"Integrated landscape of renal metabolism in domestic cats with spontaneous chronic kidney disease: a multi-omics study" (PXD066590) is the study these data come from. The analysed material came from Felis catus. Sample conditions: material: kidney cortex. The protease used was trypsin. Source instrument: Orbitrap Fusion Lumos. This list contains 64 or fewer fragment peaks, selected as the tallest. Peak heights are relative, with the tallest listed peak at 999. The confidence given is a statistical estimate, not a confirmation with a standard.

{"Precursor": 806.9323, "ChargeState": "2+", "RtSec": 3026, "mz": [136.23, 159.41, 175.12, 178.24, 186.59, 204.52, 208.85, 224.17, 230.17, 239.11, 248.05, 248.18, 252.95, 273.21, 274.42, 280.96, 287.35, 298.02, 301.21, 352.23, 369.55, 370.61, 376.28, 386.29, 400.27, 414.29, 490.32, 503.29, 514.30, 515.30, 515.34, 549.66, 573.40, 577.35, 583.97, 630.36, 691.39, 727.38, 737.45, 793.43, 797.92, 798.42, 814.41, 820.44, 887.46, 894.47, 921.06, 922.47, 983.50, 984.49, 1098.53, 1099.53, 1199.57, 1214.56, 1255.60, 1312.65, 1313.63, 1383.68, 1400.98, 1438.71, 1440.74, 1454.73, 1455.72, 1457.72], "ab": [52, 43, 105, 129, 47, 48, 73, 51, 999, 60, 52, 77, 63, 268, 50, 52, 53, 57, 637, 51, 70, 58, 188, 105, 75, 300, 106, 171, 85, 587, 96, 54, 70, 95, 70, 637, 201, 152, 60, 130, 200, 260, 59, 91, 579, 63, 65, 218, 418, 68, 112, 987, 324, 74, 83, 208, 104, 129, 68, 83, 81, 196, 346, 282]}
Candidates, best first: {"[TMT6plex]-ALTDYENSNK[TMT6plex]": 0.99}
Modified residues: a TMT 6/10/11-plex tag on the N-terminus and a TMT 6/10/11-plex tag on K10 | Formula: C64[13C]8H115N15[15N]2O24 | Precursor error: -0.6 ppm | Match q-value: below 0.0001 | Species: Felis catus | Order not shown by the fragments: none
Ions assigned: 230.17 -> cleaved tag; 273.21 -> a1; 301.21 -> b1; 376.28 -> y1; 386.29 -> a2; 414.29 -> b2; 490.32 -> y2; 515.34 -> b3; 577.35 -> y3; 630.36 -> b4; 691.39 -> y4; 793.43 -> b5; 797.92 -> precursor-18^2; 798.42 -> precursor-17^2; 820.44 -> y5; 894.47 -> a6; 922.47 -> b6; 983.50 -> y6; 1098.53 -> y7; 1199.57 -> y8; 1312.65 -> y9
Likely also present: [TMT6plex]-AVDPDSPAEASGLR [z=2] - 175.12 -> y1; 400.27 -> b2; 503.29 -> y5; 515.30 -> b3; 727.38 -> b5; 814.41 -> b6; 887.46 -> y9; 1099.53 -> y11; 1214.56 -> y12; 1313.63 -> y13